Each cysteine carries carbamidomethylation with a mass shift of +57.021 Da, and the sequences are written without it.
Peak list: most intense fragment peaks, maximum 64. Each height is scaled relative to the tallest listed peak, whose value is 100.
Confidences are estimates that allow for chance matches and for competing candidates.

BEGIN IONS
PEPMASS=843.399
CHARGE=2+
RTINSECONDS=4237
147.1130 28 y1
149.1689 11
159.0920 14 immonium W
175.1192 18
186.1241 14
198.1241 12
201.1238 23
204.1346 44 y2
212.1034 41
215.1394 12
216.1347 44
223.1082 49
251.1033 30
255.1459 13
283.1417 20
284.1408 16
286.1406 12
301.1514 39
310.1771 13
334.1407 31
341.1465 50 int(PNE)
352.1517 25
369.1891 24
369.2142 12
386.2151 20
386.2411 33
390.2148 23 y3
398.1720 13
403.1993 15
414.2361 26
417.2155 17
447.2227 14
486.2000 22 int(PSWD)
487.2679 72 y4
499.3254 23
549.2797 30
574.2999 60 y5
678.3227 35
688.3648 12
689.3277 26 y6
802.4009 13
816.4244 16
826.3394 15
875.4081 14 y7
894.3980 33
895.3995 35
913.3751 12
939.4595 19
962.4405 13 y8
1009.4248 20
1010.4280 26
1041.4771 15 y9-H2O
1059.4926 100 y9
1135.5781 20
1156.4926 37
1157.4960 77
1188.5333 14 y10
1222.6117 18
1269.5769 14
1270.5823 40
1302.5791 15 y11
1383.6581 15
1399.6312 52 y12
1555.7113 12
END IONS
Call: ASKPNEPSWDSPWGK (prob. 0.99)
Chemical formula: C76H108N20O24; Calculated monoisotopic mass: 1684.7845 Da; Share of listed intensity explained: 33%; Bonds covered: 12 of 14; Source protein: Cysteine--tRNA ligase (cysS, Q8RIK9); Protein's organism: Fusobacterium nucleatum; Precursor neutral mass: 1684.783 Da; Residues the ladder does not order: A1-K3
Probably co-isolated: KGDIIFDTDEYPNR [z=2] - y1 (175.1192), b2 (186.1241), b3 (301.1514), y3 (386.2151), b4 (414.2361), y4 (549.2797), y5 (678.3227), y7 (894.3980), y8 (1009.4248), y9 (1156.4926), y10 (1269.5769)

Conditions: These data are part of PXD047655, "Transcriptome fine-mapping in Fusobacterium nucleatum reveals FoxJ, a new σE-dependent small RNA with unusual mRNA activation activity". Sample organism: Fusobacterium nucleatum subsp. nucleatum ATCC 23726. Experimental condition: strain: ATCC 23726; material: cells; genome: NZ_CP028109.1. Proteolytic enzyme: trypsin. Tandem mass spectra were obtained on Orbitrap Fusion by means of HCD fragmentation.